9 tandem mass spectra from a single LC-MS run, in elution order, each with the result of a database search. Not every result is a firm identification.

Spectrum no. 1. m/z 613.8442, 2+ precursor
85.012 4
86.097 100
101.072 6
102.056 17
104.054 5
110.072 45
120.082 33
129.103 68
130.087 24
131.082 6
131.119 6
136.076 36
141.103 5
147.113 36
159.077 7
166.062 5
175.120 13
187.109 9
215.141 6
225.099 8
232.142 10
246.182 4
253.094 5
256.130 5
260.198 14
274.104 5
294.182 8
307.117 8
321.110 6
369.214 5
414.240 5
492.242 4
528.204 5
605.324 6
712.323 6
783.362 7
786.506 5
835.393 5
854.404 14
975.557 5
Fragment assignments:
ion	m/z
immonium L/I	86.10
immonium E	102.06
immonium H	110.07
y1-H2O	129.10
y1-NH3	130.09
y1	147.11
internal HS	225.10
y2	260.20
b5	528.20
precursor-NH3^2	605.32
b7	712.32
b8	783.36
y8	786.51
b9	854.40
First choice: SSEHSLAAAIIK
Probability: 99%
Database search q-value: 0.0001; Residues whose order the peaks leave open: S1-H4, L6-A7

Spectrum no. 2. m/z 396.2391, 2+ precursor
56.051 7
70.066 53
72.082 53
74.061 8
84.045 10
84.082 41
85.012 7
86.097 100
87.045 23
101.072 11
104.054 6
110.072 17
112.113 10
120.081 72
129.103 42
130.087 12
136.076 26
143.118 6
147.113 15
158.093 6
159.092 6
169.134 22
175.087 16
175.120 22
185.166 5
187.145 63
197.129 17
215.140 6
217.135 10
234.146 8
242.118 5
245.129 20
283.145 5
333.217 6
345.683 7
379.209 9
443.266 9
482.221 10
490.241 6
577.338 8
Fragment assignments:
ion	m/z
immonium P	70.07
immonium V	72.08
a1	74.06
immonium K-NH3	84.08
immonium L/I	86.10
immonium F	120.08
y1-H2O	129.10
y1-NH3	130.09
y1	147.11
a2	187.15
b2-H2O	197.13
b2	215.14
internal PF-CO	217.14
y2	234.15
internal PF	245.13
y3	333.22
y5	577.34
First choice: TIPFVSK
Probability: 95%
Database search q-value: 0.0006; Residues whose order the peaks leave open: T1-I2, P3-F4

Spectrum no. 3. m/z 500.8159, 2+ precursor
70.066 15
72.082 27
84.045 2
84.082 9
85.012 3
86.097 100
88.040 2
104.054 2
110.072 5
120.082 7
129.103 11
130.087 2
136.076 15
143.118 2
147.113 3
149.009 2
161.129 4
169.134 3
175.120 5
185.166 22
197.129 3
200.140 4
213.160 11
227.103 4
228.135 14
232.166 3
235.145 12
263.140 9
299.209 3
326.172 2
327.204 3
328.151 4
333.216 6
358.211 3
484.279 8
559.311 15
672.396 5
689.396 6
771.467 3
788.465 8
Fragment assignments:
ion	m/z
immonium V	72.08
immonium L/I	86.10
y1	175.12
a2	185.17
b2	213.16
internal IVGG	327.20
y7	689.40
y8	788.47
First choice: VIVGGVLTSR
Probability: 55%

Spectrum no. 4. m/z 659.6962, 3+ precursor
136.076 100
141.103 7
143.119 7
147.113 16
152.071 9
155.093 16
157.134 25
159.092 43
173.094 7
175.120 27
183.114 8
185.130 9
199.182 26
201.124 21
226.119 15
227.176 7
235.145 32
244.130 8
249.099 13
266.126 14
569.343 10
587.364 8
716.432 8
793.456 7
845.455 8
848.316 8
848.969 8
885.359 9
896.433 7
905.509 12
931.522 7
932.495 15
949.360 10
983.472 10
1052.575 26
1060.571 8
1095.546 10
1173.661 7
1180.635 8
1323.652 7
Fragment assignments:
ion	m/z
immonium Y	136.08
y1	175.12
a2	199.18
b2	227.18
y5	587.36
y7	845.46
y8	932.50
y9	1095.55
y11	1323.65
First choice: IIADKIDIYSEENVAKR
Probability: 90%
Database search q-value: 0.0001; Residues whose order the peaks leave open: A3-I6, D7-I8, N13-K16

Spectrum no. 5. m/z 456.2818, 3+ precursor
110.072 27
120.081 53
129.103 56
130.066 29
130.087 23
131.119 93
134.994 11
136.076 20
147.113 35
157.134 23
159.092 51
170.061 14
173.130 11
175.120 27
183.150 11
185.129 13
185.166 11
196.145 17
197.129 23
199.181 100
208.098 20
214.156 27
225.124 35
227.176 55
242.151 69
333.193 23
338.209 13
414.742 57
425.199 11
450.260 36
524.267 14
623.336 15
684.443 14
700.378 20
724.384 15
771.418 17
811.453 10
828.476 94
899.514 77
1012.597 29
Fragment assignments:
ion	m/z
y1-H2O	129.10
y1-NH3	130.09
y1	147.11
internal IA-CO	157.13
immonium W	159.09
internal IA	185.13
internal II-CO	199.18
a2	214.16
b2-NH3	225.12
internal II	227.18
b2	242.15
y2	333.19
b3-NH3	338.21
y6^2	414.74
y7^2	450.26
y6-NH3	811.45
y6	828.48
y7	899.51
y8	1012.60
First choice: LQIIAPLREWK
Probability: 99%
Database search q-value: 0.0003; Residues whose order the peaks leave open: L1-Q2, P6-E9

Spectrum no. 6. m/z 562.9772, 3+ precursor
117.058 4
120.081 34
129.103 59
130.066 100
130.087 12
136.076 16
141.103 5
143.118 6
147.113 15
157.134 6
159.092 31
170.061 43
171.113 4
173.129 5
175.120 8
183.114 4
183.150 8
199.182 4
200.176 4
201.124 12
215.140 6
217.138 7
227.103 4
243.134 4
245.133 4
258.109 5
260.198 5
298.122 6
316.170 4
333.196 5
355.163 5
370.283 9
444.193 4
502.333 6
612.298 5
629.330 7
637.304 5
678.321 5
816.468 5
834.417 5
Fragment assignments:
ion	m/z
y1-H2O	129.10
y1-NH3	130.09
y1	147.11
immonium W	159.09
y2	260.20
y4	502.33
b6-NH3	612.30
b6	629.33
y6	816.47
First choice: KLSDANIEWQEILK
Probability: 90%
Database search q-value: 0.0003; Residues whose order the peaks leave open: K1-N6, I7-E8, W9-Q10, E11-I12

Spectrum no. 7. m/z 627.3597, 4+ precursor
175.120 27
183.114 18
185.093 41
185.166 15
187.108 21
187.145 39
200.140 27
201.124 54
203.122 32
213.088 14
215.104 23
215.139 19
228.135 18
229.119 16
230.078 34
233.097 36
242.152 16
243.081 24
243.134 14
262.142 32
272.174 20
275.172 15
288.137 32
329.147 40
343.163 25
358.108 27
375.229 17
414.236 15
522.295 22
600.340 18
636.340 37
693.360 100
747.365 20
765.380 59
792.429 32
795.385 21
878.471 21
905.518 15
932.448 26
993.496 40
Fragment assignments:
ion	m/z
a2	187.11
b2	215.10
b3	329.15
internal DNL	343.16
y7	693.36
y8	792.43
y9	905.52
First choice: VDNLVGLKENVILGHLVPAGTGYK
Probability: 60%
Apparently also in the isolation window: EMDLENFLDK, charge 2, m/z 627.29; its peaks: y2 262.14, y3 375.23, y4 522.30, y5 636.34, y6 765.38, y7 878.47, y8 993.50

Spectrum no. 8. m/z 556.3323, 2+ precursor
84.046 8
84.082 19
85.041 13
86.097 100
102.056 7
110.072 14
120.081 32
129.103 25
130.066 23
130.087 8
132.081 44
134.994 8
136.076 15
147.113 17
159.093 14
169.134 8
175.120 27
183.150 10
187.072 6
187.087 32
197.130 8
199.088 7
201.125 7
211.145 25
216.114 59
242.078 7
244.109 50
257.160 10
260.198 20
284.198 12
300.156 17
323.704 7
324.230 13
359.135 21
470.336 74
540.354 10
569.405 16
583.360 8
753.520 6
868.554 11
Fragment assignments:
ion	m/z
immonium K-NH3	84.08
immonium L/I	86.10
y1-H2O	129.10
y1-NH3	130.09
y1	147.11
immonium W	159.09
internal VP-CO	169.13
internal PL-CO	183.15
internal DA	187.07
internal VP	197.13
internal PL	211.15
a2	216.11
b2	244.11
y2	260.20
internal AIV	284.20
internal DAI	300.16
internal PLL	324.23
b3	359.14
y4	470.34
y5	569.41
y7	753.52
y8	868.55
First choice: GWDAIVPLLK
Probability: 99%
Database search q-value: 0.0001; Residues whose order the peaks leave open: G1-W2, A4-I5, P7-L8

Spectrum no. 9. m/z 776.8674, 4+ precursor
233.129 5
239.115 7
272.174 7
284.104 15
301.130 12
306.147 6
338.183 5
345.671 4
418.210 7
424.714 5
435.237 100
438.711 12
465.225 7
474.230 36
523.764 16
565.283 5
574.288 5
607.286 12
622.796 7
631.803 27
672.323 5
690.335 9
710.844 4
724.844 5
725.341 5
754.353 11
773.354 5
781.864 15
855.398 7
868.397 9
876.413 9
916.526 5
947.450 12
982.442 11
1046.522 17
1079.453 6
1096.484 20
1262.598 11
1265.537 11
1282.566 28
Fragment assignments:
ion	m/z
b2	239.12
internal WN	301.13
b3	338.18
b6^2	345.67
y3-NH3	418.21
y3	435.24
b7^2	438.71
b8-H2O^2	465.23
b8^2	474.23
b9^2	523.76
b10-H2O^2	565.28
b10^2	574.29
y5	607.29
b11-H2O^2	622.80
b11^2	631.80
b6-H2O	672.32
b6	690.34
b12^2	724.84
b12^2+i	725.34
y6	754.35
b13-NH3^2	773.35
b13^2	781.86
b14^2	855.40
y7	868.40
b7	876.41
b8	947.45
y8	982.44
b9	1046.52
y9-NH3	1079.45
y9	1096.48
b11	1262.60
y10-NH3	1265.54
y10	1282.57
First choice: HTVHSQWAVTDWNFIWNNNFGDPYR
Probability: 99%
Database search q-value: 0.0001; Residues whose order the peaks leave open: H1-T2, H4-Q6, G21-D22, P23-R25

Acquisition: Species in the dataset: Candidatus Kuenenia stuttgartensis and Candidatus Brocadia sapporoensis. Bead-beating lysis, TCA precipitation, reduction/alkylation, trypsin digestion, HLB desalting, optional ZIC glycopeptide enrichment or in-gel digestion; nanoLC C18 on Q Exactive Plus, DDA top10 (MS2 17K or 140K resolution). The sample: material: enrichment culture biomass. For digestion, trypsin was used. Peptide fragmentation: HCD.